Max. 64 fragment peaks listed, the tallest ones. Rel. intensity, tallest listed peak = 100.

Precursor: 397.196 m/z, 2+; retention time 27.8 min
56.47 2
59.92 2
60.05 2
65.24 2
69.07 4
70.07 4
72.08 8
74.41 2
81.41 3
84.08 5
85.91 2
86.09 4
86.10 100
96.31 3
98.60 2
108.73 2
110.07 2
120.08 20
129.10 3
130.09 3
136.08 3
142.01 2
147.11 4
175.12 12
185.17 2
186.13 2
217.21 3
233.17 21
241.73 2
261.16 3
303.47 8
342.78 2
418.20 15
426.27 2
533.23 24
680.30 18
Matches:
* IFDAGDR: uncertain
* LFDAGDR: uncertain
These differ only by I and L, which have the same mass.
Neutral mass: 792.377 Da
What each peak is for the first candidate: 86.10: immonium L/I | 120.08: immonium F | 175.12: y1 | 233.17: a2 | 261.16: b2 | 418.20: y4 | 533.23: y5 | 680.30: y6

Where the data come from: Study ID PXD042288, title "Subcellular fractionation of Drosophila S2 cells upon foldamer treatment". The sample derives from Drosophila melanogaster. Sample conditions: material: cultured cells; medium: Schneider's Drosophila medium; time: 48 h. Protease used: trypsin. Spectra from Q Exactive HF, fragmentation method HCD.